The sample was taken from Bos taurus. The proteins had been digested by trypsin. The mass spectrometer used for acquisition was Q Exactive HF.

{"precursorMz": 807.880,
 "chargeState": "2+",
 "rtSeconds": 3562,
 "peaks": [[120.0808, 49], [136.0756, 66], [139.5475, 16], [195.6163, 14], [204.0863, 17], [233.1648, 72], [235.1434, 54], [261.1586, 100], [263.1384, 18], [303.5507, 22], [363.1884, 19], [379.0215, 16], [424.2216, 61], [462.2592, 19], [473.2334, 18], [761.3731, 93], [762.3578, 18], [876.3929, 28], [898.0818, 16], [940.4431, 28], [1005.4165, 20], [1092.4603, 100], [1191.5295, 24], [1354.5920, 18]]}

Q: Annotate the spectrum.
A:
mz,ion
363.1884,y3
462.2592,y4
761.3731,y7
876.3929,y8
1092.4603,y10
1191.5295,y11
1354.5920,y12
261.1586,b2
424.2216,b3
233.1648,a2
235.1434,int. YV-CO
263.1384,int. YV
120.0808,imm(F)
136.0756,imm(Y)

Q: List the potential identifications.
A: LFYVSEDPSDVSEK (confident, 99%)

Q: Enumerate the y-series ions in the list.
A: y3, y4, y7, y8, y10, y11 and y12.

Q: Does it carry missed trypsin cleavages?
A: No site was missed.